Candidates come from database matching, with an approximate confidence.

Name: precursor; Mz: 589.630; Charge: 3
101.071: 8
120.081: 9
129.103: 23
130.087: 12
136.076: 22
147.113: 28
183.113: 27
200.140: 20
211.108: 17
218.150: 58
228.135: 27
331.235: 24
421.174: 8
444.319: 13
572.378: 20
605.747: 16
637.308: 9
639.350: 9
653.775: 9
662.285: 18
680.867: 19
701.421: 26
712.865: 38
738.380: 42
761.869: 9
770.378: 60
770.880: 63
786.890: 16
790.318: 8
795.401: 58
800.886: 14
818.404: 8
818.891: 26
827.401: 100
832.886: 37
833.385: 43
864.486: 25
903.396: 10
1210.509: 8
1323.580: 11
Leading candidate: LNDM(+15.99)RQEYEQLIAK
Estimated probability: 0.99
Competing matches: none
Theoretical neutral mass: 1765.8669 Da
Backbone bonds with an ion: 11 of 13
What each peak is:
  101.07 imm(Q)
  129.10 y1-H2O
  130.09 y1-NH3
  136.08 imm(Y)
  147.11 y1
  200.14 a2
  211.11 b2-NH3
  218.15 y2
  228.14 b2
  331.24 y3
  421.17 QEY internal
  444.32 y4
  572.38 y5
  639.35 y10^2
  653.78 b10-NH3^2
  662.29 b10^2
  680.87 y11-CH4SO^2
  701.42 y6
  712.87 y11^2
  738.38 y12-CH4SO^2
  761.87 y12-NH3^2
  770.38 y12^2
  770.88 y12^2 M+1
  795.40 y13-CH4SO^2
  818.89 y13-NH3^2
  827.40 y13^2
  864.49 y7
  903.40 b7

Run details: This sample is of Homo sapiens origin. Experimental condition: material: sperm; extract: acid-extracted protamines, gel bands of protamine 1 and 2. Proteins were cut into peptides with trypsin. Instrument of acquisition: Orbitrap Fusion Lumos.